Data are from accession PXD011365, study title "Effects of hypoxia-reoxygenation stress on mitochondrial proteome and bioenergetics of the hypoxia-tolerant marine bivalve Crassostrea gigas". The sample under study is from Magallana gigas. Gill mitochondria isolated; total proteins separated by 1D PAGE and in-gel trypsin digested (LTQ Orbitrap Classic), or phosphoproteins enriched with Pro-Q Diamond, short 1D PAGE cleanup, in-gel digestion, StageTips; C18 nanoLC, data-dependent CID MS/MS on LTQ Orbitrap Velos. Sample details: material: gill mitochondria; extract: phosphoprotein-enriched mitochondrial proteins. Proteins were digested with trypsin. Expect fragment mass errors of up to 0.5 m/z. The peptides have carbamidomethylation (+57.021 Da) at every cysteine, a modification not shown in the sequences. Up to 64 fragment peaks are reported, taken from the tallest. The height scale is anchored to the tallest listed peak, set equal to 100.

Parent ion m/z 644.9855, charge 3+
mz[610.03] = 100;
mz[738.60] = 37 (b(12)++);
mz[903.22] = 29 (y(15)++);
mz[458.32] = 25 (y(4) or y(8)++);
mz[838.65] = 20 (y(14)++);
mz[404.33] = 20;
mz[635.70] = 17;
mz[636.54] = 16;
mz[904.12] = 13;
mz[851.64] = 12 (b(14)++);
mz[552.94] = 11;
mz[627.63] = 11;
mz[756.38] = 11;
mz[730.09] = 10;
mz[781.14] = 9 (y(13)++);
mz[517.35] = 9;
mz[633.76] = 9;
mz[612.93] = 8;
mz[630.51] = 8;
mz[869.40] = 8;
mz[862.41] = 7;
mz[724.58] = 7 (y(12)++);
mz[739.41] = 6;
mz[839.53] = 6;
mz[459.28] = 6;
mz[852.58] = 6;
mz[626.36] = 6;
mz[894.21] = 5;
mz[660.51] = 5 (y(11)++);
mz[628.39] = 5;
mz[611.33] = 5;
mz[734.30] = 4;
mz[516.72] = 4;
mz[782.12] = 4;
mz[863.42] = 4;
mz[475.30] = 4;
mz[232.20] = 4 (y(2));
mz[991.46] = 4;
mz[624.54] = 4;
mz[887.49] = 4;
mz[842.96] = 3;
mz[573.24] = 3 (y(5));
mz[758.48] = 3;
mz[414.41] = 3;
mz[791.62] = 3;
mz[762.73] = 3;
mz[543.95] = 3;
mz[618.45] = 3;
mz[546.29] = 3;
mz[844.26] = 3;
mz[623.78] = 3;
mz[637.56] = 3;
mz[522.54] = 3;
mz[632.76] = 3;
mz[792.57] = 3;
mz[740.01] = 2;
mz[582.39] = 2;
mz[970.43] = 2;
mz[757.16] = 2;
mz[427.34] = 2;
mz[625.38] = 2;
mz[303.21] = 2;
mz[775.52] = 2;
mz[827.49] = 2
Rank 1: KEDLQYIQGERDPEGR
How sure: high
Theoretical neutral mass: 1931.9337 Da
Mass error: +0.5 ppm
Protein: Uncharacterized protein (CGI_10017178, K1QFW9)
Neutral mass: 1931.935 Da